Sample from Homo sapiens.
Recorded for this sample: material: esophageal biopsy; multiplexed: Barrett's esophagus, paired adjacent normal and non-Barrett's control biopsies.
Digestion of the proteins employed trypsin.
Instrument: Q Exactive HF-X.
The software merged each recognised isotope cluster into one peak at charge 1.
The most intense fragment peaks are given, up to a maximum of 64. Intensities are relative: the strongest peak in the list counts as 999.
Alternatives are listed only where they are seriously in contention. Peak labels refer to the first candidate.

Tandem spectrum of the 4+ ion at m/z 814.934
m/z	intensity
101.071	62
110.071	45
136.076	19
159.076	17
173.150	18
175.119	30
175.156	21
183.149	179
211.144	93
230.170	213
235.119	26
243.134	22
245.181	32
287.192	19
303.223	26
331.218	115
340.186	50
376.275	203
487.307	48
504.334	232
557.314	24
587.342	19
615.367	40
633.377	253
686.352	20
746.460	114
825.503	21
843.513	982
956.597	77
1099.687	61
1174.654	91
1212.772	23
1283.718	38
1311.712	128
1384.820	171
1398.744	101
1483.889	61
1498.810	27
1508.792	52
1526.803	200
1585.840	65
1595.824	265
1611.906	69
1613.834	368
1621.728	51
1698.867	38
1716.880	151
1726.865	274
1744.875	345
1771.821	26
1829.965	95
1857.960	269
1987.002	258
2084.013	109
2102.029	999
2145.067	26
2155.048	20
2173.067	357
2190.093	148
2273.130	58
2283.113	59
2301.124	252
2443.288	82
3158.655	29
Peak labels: 376.275 is y1 | 504.334 is y2 | 633.377 is y3 | 746.460 is y4 | 843.513 is y5 | 956.597 is y6 | 331.218 is b1 | 557.314 is b3 | 686.352 is b4 | 1174.654 is b6 | 1311.712 is b7 | 1398.744 is b8 | 1526.803 is b9 | 1613.834 is b10 | 1744.875 is b11 | 1857.960 is b12 | 1987.002 is b13 | 2102.029 is b14 | 2173.067 is b15 | 2301.124 is b16 | 487.307 is y2-NH3 | 615.367 is y3-H2O | 825.503 is y5-H2O | 1508.792 is b9-H2O | 1595.824 is b10-H2O | 1726.865 is b11-H2O | 2084.013 is b14-H2O | 2155.048 is b15-H2O | 2283.113 is b16-H2O | 303.223 is a1 | 1283.718 is a7 | 1498.810 is a9 | 1585.840 is a10 | 1716.880 is a11 | 1829.965 is a12 | 2145.067 is a15 | 2273.130 is a16 | 183.149 is int. LP-CO | 211.144 is int. LP | 243.134 is int. IE | 340.186 is int. PLE | 101.071 is immonium Q | 110.071 is immonium H | 230.170 is whole tag
Call: (+229.16)-TPEEMK(+229.16)HSQSMIEDAQLPLEQK(+229.16)
How sure: firm
Mods: a TMT 6/10/11-plex tag on the N-terminus, a TMT 6/10/11-plex tag on K6 and a TMT 6/10/11-plex tag on K22
Matched intensity: 89%
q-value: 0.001
From protein: Ras GTPase-activating-like protein IQGAP2 (IQGAP2, Q13576)
Location: 1349-1370
Observed mass: 3255.707 Da
Stretches of unproven order: P2-E3, M5-K6